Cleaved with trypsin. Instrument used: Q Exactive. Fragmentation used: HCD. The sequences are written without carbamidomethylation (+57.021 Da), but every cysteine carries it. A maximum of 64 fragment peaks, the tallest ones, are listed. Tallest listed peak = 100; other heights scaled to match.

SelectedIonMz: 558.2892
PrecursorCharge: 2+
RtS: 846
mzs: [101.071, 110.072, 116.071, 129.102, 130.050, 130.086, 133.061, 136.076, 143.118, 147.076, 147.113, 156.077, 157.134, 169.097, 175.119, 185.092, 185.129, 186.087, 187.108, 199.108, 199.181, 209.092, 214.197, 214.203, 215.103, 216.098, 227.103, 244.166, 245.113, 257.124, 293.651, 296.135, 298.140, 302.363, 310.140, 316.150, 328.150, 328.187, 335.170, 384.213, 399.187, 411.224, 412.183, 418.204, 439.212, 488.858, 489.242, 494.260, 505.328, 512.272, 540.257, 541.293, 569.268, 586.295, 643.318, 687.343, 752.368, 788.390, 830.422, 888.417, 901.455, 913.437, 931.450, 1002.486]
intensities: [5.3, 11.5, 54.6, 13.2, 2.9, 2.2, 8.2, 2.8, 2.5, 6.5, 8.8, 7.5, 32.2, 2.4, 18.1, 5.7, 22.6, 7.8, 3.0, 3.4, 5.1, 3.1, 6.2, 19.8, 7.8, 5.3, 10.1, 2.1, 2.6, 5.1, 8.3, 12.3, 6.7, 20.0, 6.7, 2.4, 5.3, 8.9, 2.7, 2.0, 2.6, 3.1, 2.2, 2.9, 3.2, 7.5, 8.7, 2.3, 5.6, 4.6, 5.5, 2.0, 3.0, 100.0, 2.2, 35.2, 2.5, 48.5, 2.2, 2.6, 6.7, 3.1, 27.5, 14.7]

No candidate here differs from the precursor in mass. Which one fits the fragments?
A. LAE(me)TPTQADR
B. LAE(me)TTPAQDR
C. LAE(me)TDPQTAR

Candidate B.

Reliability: 0.90
Labelled peaks: 175.119 y1; 418.204 y3; 489.242 y4; 586.295 y5; 293.651 y5++; 687.343 y6; 788.390 y7; 931.450 y8; 1002.486 y9; 185.129 b2; 328.187 b3; 569.268 y5-NH3; 335.170 y6-H2O++; 913.437 y8-H2O; 411.224 b4-H2O; 512.272 b5-H2O; 157.134 a2; 169.097 internal PA; 187.108 internal AE(me)-CO; 199.108 internal TP; 215.103 internal AE(me); 227.103 internal E(me)T-H2O; 245.113 internal E(me)T; 298.140 internal AE(me)T-H2O; 316.150 internal AE(me)T; 412.183 internal PAQD; 101.071 imm(Q)